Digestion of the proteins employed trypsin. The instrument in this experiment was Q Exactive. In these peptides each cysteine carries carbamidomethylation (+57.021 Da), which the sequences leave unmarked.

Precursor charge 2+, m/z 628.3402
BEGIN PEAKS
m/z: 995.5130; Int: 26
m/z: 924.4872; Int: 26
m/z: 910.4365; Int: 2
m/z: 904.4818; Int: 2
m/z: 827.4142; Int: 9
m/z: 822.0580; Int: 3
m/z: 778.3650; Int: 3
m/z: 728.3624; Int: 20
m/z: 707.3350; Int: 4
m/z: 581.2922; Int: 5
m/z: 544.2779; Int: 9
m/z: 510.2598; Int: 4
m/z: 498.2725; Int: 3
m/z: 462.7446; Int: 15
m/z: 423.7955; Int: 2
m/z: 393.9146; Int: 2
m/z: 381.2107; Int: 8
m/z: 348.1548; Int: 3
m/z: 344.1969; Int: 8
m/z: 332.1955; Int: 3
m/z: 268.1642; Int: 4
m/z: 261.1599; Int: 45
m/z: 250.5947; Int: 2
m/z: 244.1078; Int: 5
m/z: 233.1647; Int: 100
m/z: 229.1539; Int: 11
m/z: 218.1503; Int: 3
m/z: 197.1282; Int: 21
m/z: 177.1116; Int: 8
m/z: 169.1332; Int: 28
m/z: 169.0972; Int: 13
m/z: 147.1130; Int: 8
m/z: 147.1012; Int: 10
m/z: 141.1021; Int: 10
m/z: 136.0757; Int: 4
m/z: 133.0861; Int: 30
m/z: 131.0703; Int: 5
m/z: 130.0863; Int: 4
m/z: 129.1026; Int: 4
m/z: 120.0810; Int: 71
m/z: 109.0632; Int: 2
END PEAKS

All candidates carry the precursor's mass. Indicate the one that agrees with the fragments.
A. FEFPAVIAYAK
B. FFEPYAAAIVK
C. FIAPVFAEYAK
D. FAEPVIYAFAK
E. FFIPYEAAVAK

Candidate C.

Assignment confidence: 0.99
Fragment ions:
Imm-F: 120.0810
y1-H2O: 129.1026
y1-NH3: 130.0863
Imm-Y: 136.0757
internal AP-CO: 141.1021
y1: 147.1130
internal AP: 169.0972
internal PV-CO: 169.1332
internal PV: 197.1282
y2: 218.1503
a2: 233.1647
b2: 261.1599
internal APV: 268.1642
b3: 332.1955
internal PVF: 344.1969
internal FAE: 348.1548
y3: 381.2107
y8²⁺: 462.7446
y9²⁺: 498.2725
y4: 510.2598
internal PVFAE: 544.2779
y5: 581.2922
y6: 728.3624
y7: 827.4142
y8: 924.4872
y9: 995.5130